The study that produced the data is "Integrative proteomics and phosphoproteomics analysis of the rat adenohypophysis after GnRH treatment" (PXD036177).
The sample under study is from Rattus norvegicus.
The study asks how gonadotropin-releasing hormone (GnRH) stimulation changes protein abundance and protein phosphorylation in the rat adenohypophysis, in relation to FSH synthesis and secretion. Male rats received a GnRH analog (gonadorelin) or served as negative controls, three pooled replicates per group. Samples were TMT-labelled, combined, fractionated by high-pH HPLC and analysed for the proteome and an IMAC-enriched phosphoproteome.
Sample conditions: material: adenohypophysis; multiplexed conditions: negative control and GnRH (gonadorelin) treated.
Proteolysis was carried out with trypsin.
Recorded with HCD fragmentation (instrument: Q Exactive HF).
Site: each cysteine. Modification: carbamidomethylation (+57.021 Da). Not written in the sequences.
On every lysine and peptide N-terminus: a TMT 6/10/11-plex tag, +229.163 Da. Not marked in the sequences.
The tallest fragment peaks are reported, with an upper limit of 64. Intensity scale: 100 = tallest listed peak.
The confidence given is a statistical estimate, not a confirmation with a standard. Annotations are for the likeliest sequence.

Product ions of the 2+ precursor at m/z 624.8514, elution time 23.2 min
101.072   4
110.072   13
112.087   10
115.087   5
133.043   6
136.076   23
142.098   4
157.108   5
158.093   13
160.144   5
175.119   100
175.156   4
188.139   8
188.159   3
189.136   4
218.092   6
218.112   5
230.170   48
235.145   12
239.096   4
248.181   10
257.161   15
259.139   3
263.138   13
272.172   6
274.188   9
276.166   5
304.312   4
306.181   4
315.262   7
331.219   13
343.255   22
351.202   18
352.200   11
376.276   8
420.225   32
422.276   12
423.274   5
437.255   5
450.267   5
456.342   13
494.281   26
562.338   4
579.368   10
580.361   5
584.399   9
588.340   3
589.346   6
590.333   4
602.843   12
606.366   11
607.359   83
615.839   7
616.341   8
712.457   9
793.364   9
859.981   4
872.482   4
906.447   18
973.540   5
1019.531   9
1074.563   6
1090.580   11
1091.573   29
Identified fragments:
- y1, 175.12
- y2, 276.17
- y6, 793.36
- y7, 906.45
- b1, 343.26
- b2, 456.34
- b3, 584.40
- b4, 712.46
- b5, 872.48
- b6, 973.54
- y1-H2O, 157.11
- y1-NH3, 158.09
- y2-NH3, 259.14
- a1, 315.26
- parent-NH3++, 616.34
- Imm-Q, 101.07
- Imm-R-NH3, 112.09
- Imm-C(cam), 133.04
- cleaved tag, 230.17
Sequence: LLQQCTTR - confident
Modifications: only the fixed ones; Formula: C49[13C]4H94N15[15N]O16S; Monoisotopic mass: 1247.6859 Da; Error: +1.9 ppm; Intensity explained: 38%; Backbone bonds with an ion: 7 of 7; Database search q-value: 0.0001; Residues whose order the peaks leave open: none